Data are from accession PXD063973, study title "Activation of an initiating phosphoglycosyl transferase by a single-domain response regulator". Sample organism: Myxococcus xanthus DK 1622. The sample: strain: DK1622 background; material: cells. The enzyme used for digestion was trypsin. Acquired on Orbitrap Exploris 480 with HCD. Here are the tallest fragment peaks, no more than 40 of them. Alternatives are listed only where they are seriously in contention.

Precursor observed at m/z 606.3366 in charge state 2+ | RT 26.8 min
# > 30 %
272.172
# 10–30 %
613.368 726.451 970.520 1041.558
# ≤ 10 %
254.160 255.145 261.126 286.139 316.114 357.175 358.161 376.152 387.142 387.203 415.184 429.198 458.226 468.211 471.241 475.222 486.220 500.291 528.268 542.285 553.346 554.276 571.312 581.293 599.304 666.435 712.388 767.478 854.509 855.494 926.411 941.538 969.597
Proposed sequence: AVADELLLDPR [0.99]
PTMs: none
Calculated mass: 1210.6558 Da
Mass error: +2.4 ppm
Share of listed intensity explained: 86%
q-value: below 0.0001
Protein's organism: Myxococcus xanthus
Observed mass: 1210.659 Da
Peak labels: [(254.160, "y2-H2O"), (255.145, "y2-NH3"), (272.172, "y2"), (286.139, "internal VAD"), (316.114, "internal ADE"), (357.175, "b4"), (358.161, "internal DEL"), (387.203, "y3"), (415.184, "internal VADE"), (429.198, "internal ADEL"), (458.226, "a5"), (468.211, "b5-H2O"), (486.220, "b5"), (571.312, "a6"), (581.293, "b6-H2O"), (599.304, "b6"), (613.368, "y5"), (712.388, "b7"), (726.451, "y6"), (855.494, "y7"), (970.520, "y8"), (1041.558, "y9")]